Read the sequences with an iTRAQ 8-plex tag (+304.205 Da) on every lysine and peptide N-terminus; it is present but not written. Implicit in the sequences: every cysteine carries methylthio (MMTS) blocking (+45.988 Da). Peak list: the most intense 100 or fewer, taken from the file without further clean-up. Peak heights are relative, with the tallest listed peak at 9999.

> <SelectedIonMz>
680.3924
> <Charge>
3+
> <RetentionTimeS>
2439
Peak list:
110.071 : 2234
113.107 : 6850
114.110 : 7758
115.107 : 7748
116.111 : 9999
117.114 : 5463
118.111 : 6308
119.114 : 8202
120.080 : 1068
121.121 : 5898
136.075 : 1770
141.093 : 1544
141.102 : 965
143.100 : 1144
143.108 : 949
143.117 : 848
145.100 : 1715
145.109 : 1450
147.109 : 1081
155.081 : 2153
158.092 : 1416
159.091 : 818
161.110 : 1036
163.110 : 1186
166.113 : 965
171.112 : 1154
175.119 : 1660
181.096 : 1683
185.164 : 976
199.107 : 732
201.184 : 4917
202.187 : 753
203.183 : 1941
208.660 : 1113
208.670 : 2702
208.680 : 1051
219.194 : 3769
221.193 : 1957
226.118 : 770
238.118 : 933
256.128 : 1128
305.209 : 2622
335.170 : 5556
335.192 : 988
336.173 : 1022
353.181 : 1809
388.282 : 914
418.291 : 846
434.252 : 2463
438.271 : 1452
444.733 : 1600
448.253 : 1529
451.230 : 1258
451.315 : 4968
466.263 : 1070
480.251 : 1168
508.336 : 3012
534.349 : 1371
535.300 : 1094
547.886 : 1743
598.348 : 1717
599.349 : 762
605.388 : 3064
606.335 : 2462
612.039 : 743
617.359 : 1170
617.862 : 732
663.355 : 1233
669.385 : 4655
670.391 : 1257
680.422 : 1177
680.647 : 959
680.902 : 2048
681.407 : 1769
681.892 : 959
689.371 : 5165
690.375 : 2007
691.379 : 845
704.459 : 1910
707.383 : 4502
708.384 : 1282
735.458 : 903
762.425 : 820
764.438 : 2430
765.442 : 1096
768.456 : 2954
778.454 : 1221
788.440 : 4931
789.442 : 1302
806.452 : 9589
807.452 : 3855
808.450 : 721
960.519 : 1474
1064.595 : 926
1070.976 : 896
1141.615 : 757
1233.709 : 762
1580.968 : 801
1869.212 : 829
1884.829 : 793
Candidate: ETATVPGPTIVAM(ox)K - confident, 99%
Theoretical neutral mass: 2038.1594 Da | Precursor error: -2.0 ppm | Explained intensity: 60% | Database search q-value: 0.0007
Annotated peaks: [(113.107, "reporter ion"), (114.110, "reporter ion"), (115.107, "reporter ion"), (116.111, "reporter ion"), (117.114, "reporter ion"), (118.111, "reporter ion"), (119.114, "reporter ion"), (121.121, "reporter ion"), (238.118, "internal GPT-18"), (256.128, "internal GPT"), (305.209, "intact tag"), (353.181, "internal PGPT"), (434.252, "b1"), (451.315, "y1"), (466.263, "internal PGPTI"), (534.349, "y2-64"), (535.300, "b2"), (598.348, "y2"), (599.349, "y2 iso1"), (605.388, "y3-64"), (606.335, "b3"), (617.359, "y9^2"), (617.862, "y9^2 iso1"), (669.385, "y3"), (670.391, "y3 iso1"), (689.371, "b4-18"), (690.375, "b4-18 iso1"), (691.379, "b4-18 iso2"), (704.459, "y4-64"), (707.383, "b4"), (708.384, "b4 iso1"), (768.456, "y4"), (778.454, "a5"), (788.440, "b5-18"), (789.442, "b5-18 iso1"), (806.452, "b5"), (807.452, "b5 iso1"), (808.450, "b5 iso2"), (960.519, "b7"), (1233.709, "y9")]

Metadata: Source organism: Triticum aestivum. Conditions of this sample: strain: near-isogenic line pair qDSI.4B.1-8; material: flag leaf; time: 7 days after anthesis; fraction: 8. The digestion used trypsin. Spectrometer: Q Exactive HF.